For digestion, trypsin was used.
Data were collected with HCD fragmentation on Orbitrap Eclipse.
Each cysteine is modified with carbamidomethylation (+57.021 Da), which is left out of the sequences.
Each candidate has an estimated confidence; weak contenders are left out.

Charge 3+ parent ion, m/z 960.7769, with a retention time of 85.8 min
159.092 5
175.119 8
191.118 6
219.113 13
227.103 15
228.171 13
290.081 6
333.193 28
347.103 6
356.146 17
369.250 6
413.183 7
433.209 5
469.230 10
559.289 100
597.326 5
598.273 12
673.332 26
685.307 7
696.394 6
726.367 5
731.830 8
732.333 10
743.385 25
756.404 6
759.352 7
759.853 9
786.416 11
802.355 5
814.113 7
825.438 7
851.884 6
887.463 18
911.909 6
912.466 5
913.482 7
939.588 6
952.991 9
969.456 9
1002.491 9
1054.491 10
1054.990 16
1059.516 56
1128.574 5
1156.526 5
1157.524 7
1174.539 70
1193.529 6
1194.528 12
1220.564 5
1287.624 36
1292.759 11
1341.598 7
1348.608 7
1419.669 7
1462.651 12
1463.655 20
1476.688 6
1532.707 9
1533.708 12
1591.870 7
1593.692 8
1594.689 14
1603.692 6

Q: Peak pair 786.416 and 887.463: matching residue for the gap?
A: The observed gap, 101.047, agrees with the residue mass of threonine (T), 101.048.

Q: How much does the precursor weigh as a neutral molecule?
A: Mass (neutral) 2879.309 Da, computed as (m/z − 1.00728) × 3.

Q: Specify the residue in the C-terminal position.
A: It is lysine (K).

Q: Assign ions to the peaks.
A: y2 at 333.193 | y4 at 559.289 | y5 at 673.332 | y6 at 786.416 | y7 at 887.463 | y8 at 1002.491 | y10 at 1174.539 | y11 at 1287.624 | y14 at 1532.707 | b2 at 228.171 | b6 at 696.394 | b7 at 825.438 | b8 at 912.466 | b11 at 1348.608 | b13 at 1462.651 | b13++ at 731.830 | b14 at 1593.692 | y10-H2O at 1156.526 | int PE at 227.103 | int CE at 290.081 | int CEG at 347.103 | int PEE at 356.146 | int PEW at 413.183 | int PEEL at 469.230 | int PEELE at 598.273 | int PEELES at 685.307 | immonium W at 159.092 | b13++ 13C at 732.333 | y10-H2O 13C at 1157.524 | b13 13C at 1463.655 | y14 13C at 1533.708 | b14 13C at 1594.689

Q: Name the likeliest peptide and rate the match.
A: VKPEELESFCEGGMLDGDTLNPEWK (0.99)

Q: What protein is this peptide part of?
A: SR-related and CTD-associated factor 4 isoform X2 (Scaf4, A0A9J7K5A9), residues 675 to 699 (other genes whose proteins hold it: 2).